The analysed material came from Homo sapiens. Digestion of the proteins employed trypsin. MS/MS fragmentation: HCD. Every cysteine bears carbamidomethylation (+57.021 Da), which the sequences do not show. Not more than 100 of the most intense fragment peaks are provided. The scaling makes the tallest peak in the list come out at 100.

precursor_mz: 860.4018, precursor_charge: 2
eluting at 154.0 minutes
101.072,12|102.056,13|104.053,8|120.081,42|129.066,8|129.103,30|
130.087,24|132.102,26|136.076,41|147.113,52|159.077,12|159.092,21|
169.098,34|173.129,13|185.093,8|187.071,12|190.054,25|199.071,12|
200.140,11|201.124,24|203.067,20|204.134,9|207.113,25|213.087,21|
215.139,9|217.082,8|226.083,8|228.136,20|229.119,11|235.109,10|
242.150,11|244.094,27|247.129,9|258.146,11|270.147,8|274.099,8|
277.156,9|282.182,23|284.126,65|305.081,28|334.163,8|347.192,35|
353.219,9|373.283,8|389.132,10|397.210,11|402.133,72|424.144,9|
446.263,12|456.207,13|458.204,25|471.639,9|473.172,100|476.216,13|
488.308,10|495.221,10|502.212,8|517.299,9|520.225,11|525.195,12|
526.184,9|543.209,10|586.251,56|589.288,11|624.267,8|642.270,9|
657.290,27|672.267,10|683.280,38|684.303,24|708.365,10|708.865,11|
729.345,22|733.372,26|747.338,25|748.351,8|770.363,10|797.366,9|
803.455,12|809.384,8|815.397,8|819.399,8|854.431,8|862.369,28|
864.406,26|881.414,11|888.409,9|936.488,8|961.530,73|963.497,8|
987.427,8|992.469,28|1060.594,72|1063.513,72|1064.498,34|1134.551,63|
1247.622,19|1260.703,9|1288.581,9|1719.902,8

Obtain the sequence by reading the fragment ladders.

The uncharged mass of the precursor at m/z 860.4018 (2+) is 1718.789 Da.

From the C-terminus, the y series, with water plus one proton (19.018) as its origin:
y1 147.113: +128.095 = K
y3 347.192: +200.079 = a gap that may be A + E (this step gives no order)
y4 446.263: +99.071 = V
y5 517.299: +71.036 = A
y7 733.372: +216.073 = a gap that may be D + T, or E + S (this step gives no order)
y8 864.406: +131.034 = M
y9 992.469: +128.063 = Q
y10 1063.513: +71.044 = A
y11 1134.551: +71.038 = A
y12 1247.622: +113.071 = L/I
What remains between the final y ion and the whole peptide (MH+)? 472.17 = a gap (residues unknown)

Take a proton (1.007) as the start and read the b series from the N-terminus:
b1 190.054: +189.047 = M(+15.99) with the terminal +42.01
b2 305.081: +115.027 = D
b3 402.133: +97.052 = P
b4 473.172: +71.039 = A
b5 586.251: +113.079 = L/I
b6 657.290: +71.039 = A
b? 987.427: +330.137 = a gap (residues unknown)

Partial sequence: [+42.0106]-M[+15.9949]DPALAAQM(216.073 Da)AV(200.079 Da)K. L = Leu or Ile.

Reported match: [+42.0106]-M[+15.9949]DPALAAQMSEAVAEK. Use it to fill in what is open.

SE weighs 216.075, for the gap of 216.073.
AE weighs 200.080, for the gap of 200.079.
Total: 1718.786 Da calculated, 1718.789 Da from the precursor.

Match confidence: 99%
Fragment annotation:
mz,ion
101.072,Imm-Q
102.056,Imm-E
104.053,Imm-M
129.103,y1-H2O
130.087,y1-NH3
147.113,y1
190.054,b1
242.150,int(AVA)
258.146,y2-H2O
282.182,int(PAL)
284.126,int(DPA)
305.081,b2
347.192,y3
353.219,int(PALA)
397.210,int(DPAL)
402.133,b3
446.263,y4
473.172,b4
517.299,y5
586.251,b5
657.290,b6
708.365,y14++
708.865,y14++ isotope
733.372,y7
864.406,y8
987.427,b9
992.469,y9
1063.513,y10
1134.551,y11
1247.622,y12